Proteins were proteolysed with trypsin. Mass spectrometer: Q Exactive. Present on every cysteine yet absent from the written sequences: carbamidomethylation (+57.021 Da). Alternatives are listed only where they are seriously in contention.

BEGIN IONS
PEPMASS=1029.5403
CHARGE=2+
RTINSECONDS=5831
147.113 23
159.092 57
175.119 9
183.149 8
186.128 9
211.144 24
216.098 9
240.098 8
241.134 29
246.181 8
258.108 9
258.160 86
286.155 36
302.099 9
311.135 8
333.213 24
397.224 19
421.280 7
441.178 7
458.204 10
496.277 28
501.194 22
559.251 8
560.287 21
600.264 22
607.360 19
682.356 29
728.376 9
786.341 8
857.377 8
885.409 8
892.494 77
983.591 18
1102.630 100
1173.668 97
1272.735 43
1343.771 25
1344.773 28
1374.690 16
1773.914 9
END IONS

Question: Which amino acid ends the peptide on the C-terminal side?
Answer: Lysine, symbol K.

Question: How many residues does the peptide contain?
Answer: The peptide is 18 residues long.

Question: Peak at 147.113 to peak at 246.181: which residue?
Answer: Observed difference: 99.068. Matching residue: valine (V). Residue mass: 99.068.

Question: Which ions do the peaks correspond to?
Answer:
147.113	y1
246.181	y2
333.213	y3
496.277	y4
682.356	y5
892.494	y7
1102.630	y9
1173.668	y10
1272.735	y11
1343.771	y12
286.155	b2
458.204	b4
786.341	b7
885.409	b8
258.160	a2
183.149	internal PL-CO
211.144	internal PL
240.098	internal EQ-H2O
258.108	internal EQ
302.099	internal GDE
397.224	internal PLW
421.280	internal PLPL
560.287	internal PLWY
607.360	internal PLPLW
159.092	imm W
1344.773	y12 isotope

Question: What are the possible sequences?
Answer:
1) WVGDEQAVAPLPLWYSVK | 99%

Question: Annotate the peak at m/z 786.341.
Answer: The peak at m/z 786.341 is the ion b7, which here means the first 7 residues (WVGDEQA), charge 1+.